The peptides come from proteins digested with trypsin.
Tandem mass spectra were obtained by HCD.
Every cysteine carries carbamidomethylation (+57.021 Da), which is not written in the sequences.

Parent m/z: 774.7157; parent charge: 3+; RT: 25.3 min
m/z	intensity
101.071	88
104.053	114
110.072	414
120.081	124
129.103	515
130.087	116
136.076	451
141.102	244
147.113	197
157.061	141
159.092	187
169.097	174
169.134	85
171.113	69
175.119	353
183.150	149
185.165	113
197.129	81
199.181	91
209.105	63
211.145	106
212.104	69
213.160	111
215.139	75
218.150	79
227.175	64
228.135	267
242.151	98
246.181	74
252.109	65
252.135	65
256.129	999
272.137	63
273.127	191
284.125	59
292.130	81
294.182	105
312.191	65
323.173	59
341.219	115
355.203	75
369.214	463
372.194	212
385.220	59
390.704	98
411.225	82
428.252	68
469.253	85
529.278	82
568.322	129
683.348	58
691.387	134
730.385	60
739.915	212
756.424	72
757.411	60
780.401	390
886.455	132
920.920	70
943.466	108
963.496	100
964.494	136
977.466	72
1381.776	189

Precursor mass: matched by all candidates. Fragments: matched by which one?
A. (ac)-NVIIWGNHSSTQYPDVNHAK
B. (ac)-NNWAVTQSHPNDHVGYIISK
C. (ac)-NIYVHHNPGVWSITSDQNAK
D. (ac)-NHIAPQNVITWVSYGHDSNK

A; (ac)-NVIIWGNHSSTQYPDVNHAK. Matching b and y ions: 13 for A, 3 for B, 4 for C and 2 for D.

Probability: 99%
What each peak is: immonium Q (101.071) | immonium H (110.072) | y1-H2O (129.103) | y1-NH3 (130.087) | immonium Y (136.076) | y1 (147.113) | b1 (157.061) | immonium W (159.092) | int(VI-CO) (185.165) | int(II-CO) (199.181) | int(HA) (209.105) | int(VI) (213.160) | y2 (218.150) | int(II) (227.175) | a2 (228.135) | int(NH) (252.109) | b2 (256.129) | int(QY) (292.130) | a3 (341.219) | b3 (369.214) | y7++ (390.704) | y4 (469.253) | y5 (568.322) | y6 (683.348) | y7 (780.401) | y16++ (920.920) | y8 (943.466) | y17++ (977.466)